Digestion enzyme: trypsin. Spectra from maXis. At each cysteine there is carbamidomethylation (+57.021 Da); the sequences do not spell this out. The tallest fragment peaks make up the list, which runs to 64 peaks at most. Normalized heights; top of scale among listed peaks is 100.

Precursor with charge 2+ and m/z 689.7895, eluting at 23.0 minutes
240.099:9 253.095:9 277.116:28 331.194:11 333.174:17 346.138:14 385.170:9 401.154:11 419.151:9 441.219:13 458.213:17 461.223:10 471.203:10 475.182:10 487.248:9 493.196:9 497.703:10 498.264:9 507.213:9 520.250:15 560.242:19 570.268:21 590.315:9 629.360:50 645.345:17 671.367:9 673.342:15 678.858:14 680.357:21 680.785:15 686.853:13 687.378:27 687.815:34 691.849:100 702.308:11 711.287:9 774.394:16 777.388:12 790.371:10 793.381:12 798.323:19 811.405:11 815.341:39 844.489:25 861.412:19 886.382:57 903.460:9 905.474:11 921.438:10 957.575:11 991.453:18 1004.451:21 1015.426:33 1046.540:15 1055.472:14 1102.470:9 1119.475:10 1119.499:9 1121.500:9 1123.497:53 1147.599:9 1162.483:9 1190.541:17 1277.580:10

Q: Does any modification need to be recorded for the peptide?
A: No modification to report.

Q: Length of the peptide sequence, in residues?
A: 11 residues.

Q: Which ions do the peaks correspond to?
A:
441.219,y(3) +HER
570.268,y(4) +E
815.341,y(6) +NM
886.382,y(7) +A
1015.426,y(8) +E
1162.483,y(9) +F
493.196,b(4)
798.323,y(6)-NH3
346.138,b(3)-H2O
475.182,b(4)-H2O
680.785,precursor-H2O(2+)

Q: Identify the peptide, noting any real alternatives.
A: ESFEANMEHER - confident